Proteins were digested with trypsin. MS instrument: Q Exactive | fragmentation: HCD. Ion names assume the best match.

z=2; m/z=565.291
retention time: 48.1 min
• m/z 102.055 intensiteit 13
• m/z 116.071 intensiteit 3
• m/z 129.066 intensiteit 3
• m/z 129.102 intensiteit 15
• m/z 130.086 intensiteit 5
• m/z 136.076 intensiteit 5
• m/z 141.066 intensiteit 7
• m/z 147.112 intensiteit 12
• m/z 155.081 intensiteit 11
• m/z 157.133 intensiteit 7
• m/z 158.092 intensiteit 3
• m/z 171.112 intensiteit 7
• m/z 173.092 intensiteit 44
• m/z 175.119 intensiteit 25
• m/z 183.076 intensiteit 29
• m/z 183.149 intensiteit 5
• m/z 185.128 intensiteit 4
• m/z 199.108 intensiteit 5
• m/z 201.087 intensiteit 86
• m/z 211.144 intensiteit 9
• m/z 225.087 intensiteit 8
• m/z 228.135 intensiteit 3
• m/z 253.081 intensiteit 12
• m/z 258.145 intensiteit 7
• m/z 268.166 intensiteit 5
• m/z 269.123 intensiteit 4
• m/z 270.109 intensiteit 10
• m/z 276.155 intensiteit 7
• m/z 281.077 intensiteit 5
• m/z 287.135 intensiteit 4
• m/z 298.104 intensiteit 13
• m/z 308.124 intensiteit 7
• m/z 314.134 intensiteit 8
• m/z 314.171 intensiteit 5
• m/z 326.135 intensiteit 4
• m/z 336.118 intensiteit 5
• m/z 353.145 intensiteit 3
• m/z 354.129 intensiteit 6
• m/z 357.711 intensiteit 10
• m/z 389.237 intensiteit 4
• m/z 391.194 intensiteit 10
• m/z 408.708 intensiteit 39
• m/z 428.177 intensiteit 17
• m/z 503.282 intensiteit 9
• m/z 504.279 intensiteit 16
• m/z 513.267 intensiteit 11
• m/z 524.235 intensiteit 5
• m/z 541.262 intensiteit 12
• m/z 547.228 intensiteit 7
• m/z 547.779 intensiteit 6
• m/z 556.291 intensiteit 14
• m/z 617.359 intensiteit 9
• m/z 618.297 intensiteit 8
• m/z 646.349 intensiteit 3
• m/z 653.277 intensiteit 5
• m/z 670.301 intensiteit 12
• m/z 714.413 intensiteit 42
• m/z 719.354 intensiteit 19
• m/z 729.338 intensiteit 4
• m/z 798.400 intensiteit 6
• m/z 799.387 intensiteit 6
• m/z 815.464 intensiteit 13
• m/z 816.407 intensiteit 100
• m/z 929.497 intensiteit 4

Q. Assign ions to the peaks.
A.
147.112: y1
276.155: y2
389.237: y3
503.282: y4
719.354: y6
816.407: y7
408.708: y7²⁺
929.497: y8
201.087: b2
314.171: b3
129.102: y1-H2O
130.086: y1-NH3
258.145: y2-H2O
798.400: y7-H2O
799.387: y7-NH3
183.076: b2-H2O
102.055: a1
173.092: a2
157.133: internal AI-CO
171.112: internal PT-CO
183.149: internal IP-CO
185.128: internal AI
199.108: internal PT
211.144: internal IP
228.135: internal NL
314.134: internal PTD
428.177: internal PTDN
541.262: internal PTDNL
670.301: internal PTDNLE

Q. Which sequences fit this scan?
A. EAIPTDNLEK
Conf.: very high, 99%